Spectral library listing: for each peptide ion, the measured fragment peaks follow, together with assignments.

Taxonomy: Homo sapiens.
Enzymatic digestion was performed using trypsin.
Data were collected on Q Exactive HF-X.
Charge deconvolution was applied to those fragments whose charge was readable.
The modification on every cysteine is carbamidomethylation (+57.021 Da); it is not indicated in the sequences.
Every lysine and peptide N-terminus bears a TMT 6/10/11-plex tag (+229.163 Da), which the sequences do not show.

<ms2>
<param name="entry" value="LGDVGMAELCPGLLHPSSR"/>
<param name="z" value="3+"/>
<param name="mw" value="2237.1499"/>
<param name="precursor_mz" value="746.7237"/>
<mz>102.055 104.053 110.071 112.087 116.016 133.043 155.081 157.133 158.092 162.102 166.061 173.092 175.119 184.060 185.092 189.069 190.097 197.128 201.087 202.118 203.085 215.139 223.155 225.123 230.170 234.124 235.119 240.170 243.134 245.124 251.150 262.151 268.165 274.122 289.151 314.171 315.112 315.259 332.127 332.156 343.254 349.183 353.254 364.234 381.249 386.203 393.260 400.201 400.275 421.256 428.196 428.226 429.209 443.318 446.235 490.313 501.760 514.300 515.303 518.308 523.261 541.280 548.257 553.282 565.283 566.268 583.294 586.376 614.371 650.344 670.390 671.393 678.337 696.378 774.438 801.430 802.433 807.436 809.462 845.475 866.484 872.469 873.470 903.504 945.527 946.510 963.537 974.518 1002.513 1087.602 1106.540 1115.597 1123.567 1184.618 1236.650 1247.631 1275.625 1365.692 1429.699 1436.728</mz>
<h>15 34 29 2 5 41 19 2 2 2 2 3 10 2 2 2 3 2 23 2 2 3 4 3 11 2 12 6 1 3 7 4 25 3 2 2 11 3 3 2 8 5 7 2 7 4 2 3 3 3 4 5 12 2 82 12 2 2 38 19 1 2 3 2 3 5 40 2 15 1 4 73 3 18 12 3 58 2 7 4 18 2 43 2 3 6 100 10 67 3 4 17 22 3 6 4 6 2 2 1</h>
<ion>"immonium E" "immonium M" "immonium H" "immonium R-17" "" "immonium C(cam)" "int. PG" "" "y1-17" "" "" "int. AE-28" "y1" "" "int. PS" "int. GM" "" "" "int. AE" "" "int. MA" "int. EL-28" "int. LH-28" "int. EL-18" "tag ion" "" "int. HP" "" "int. EL" "y2-17" "int. LH" "y2" "int. PGL" "int. LC" "" "int. AEL" "int. CPG" "a1" "int. MAE" "y3-17" "b1" "y3" "" "int. LLH" "int. PGLL" "" "" "" "b2" "int. GLLH" "int. LCPG" "y4-18" "y4-17" "" "y4" "" "" "" "b3" "int. PGLLH" "" "" "" "y10-18(2+)" "y5-18" "y5-17" "y5" "a4" "b4" "" "" "b5" "" "y6" "a6" "" "b6" "" "y7" "a7" "y8" "" "b7" "" "y9-18" "y9-17" "y9" "a8" "b8" "a9" "y10-17" "b9" "y10" "" "y11" "a10" "b10" "y12" "b12" "y13"</ion>
</ms2>
Confidence: 0.99

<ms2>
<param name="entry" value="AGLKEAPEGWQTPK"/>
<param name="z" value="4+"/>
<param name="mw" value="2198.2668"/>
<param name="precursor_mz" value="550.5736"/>
<mz>101.071 102.055 104.053 110.071 112.087 115.087 116.070 120.081 132.081 136.076 156.123 158.092 159.092 159.133 173.150 175.119 175.156 176.160 186.153 188.160 197.128 212.103 213.965 230.114 230.170 237.168 240.098 248.181 259.196 273.120 284.124 287.191 290.146 315.201 317.202 318.210 358.229 360.244 372.280 376.275 386.260 388.239 400.276 414.788 443.318 465.312 471.313 473.292 473.329 500.832 501.323 503.828 509.340 515.303 537.335 586.412 600.393 602.370 604.333 627.876 628.385 630.366 647.395 685.402 718.413 730.428 731.434 738.422 738.914 751.429 758.425 761.416 778.444 831.495 843.514 872.510 893.565 942.582 945.591 957.614 1002.554 1019.587 1028.651 1081.545 1100.708 1119.732 1149.629 1226.749 1256.759 1311.768 1321.792 1360.808 1363.760 1420.779 1432.819 1469.858 1473.799 1477.805 1492.823 1649.948</mz>
<h>15 11 5 40 9 3 4 4 3 3 3 8 26 2 8 60 3 7 7 10 3 3 9 3 100 7 3 4 3 4 2 21 4 5 3 7 3 7 18 36 4 22 40 3 3 4 4 3 80 2 30 2 17 62 37 16 3 8 5 6 19 45 7 3 6 3 3 6 5 16 29 12 6 3 2 5 4 17 18 20 5 8 17 3 100 6 3 5 4 11 4 2 3 4 3 7 6 9 95 71</h>
<ion>"immonium Q" "immonium E" "" "" "" "" "" "" "" "" "" "" "immonium W" "" "" "" "" "" "" "" "" "" "" "" "tag ion" "y2(2+)" "" "" "" "" "" "" "" "" "" "" "b2" "" "" "y1" "" "" "" "b4(2+)" "a3" "" "b3" "" "y2" "" "" "" "" "" "" "" "" "" "" "b8(2+)" "" "" "" "y4-17" "" "" "" "" "" "" "" "" "" "" "" "" "" "" "" "b5" "" "" "b6" "" "" "" "" "" "" "b9" "" "" "" "" "" "" "" "" "" ""</ion>
</ms2>
Confidence: 0.98

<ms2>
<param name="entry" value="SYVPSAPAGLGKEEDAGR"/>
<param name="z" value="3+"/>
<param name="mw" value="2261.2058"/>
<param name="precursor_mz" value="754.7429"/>
<mz>101.071 110.071 112.050 112.087 120.081 136.076 141.102 152.057 156.123 158.092 167.081 169.097 171.076 173.150 175.119 176.160 186.153 188.160 198.088 226.119 230.170 238.118 248.180 256.127 273.212 286.151 289.207 301.244 303.177 317.202 329.239 331.218 343.254 345.197 376.276 403.793 408.727 418.204 428.262 430.250 442.240 452.270 480.266 497.268 517.278 527.306 547.248 551.338 555.334 572.366 579.335 582.315 621.309 675.398 676.288 679.906 684.199 705.384 722.356 722.404 722.916 723.427 725.394 745.409 746.414 763.419 788.484 806.457 833.449 834.453 853.454 883.482 889.532 892.476 1001.511 1017.531 1044.538 1063.534 1090.573 1126.600 1165.641 1227.618 1260.667 1288.691 1340.765 1351.706 1353.709 1381.717 1425.799 1428.766 1463.793 1499.800 1508.822 1527.763 1683.886 1960.038 2106.090 2244.202 2262.212 2307.557</mz>
<h>2 5 1 2 1 3 2 3 1 2 2 2 4 2 10 2 1 1 1 2 34 3 1 3 1 1 2 1 29 11 2 2 2 4 8 1 1 3 1 2 1 5 22 1 1 1 1 8 1 1 30 2 2 4 1 2 2 2 3 3 26 14 3 2 3 4 2 2 2 9 1 1 1 2 1 2 2 2 2 2 1 1 2 2 2 1 12 2 2 21 6 5 100 7 41 10 29 3 78 2</h>
<ion>"" "" "" "immonium R-17" "" "immonium Y" "" "" "" "y1-17" "" "" "" "" "y1" "" "" "" "" "int. PAG" "tag ion" "int. PSA-18" "" "int. PSA" "" "y3-17" "a1" "" "y3" "b1" "" "" "" "" "" "" "" "y4" "" "" "" "a2" "b2" "" "y7(2+)" "" "y5" "a3" "" "" "b3" "" "" "" "y6" "" "" "" "" "" "" "" "" "b5-18" "" "b5" "" "a6" "y15-18(2+)" "b6" "" "" "" "" "" "" "" "" "y8" "" "" "" "y10" "" "" "" "" "" "" "y12" "" "y13" "" "" "y15" "b15" "" "" "prec" ""</ion>
</ms2>
Confidence: 0.99